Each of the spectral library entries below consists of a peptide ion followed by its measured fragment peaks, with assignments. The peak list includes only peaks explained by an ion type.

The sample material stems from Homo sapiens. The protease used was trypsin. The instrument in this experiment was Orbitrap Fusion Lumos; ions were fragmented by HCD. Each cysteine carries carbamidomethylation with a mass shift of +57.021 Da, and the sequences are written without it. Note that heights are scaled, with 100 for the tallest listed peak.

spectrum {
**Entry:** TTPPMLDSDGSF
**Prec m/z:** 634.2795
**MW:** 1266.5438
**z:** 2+
120.081=49% = imm F;
166.087=100% = y1;
175.108=20% = a2;
201.106=3% = int(PM-CO);
203.067=4% = int(DS);
203.103=28% = b2;
229.101=8% = int(PM);
235.108=6% = y2-H2O;
253.119=25% = y2;
260.088=7% = int(SDG);
282.146=4% = b3-H2O;
292.130=7% = y3-H2O;
310.141=7% = y3;
326.154=24% = int(PPM);
342.185=4% = int(PML);
347.121=6% = int(SDGS);
375.116=4% = int(DSDG);
397.209=3% = b4;
425.168=5% = y4;
439.239=20% = int(PPML);
457.213=9% = int(PMLD);
494.190=4% = y5-H2O;
512.201=14% = y5;
528.250=10% = b5;
554.266=45% = int(PPMLD);
609.217=8% = y6-H2O;
623.324=11% = b6-H2O;
627.228=26% = y6;
641.335=35% = b6;
659.273=3% = int(PMLDSD);
722.302=3% = y7-H2O;
740.311=13% = y7;
843.393=5% = b8;
958.421=5% = b9;
968.404=4% = y9;
997.431=4% = b10-H2O;
1015.442=13% = b10;
1047.447=10% = y10-H2O;
1065.458=32% = y10;
1084.463=17% = b11-H2O;
1102.473=31% = b11
}
Probability: 0.99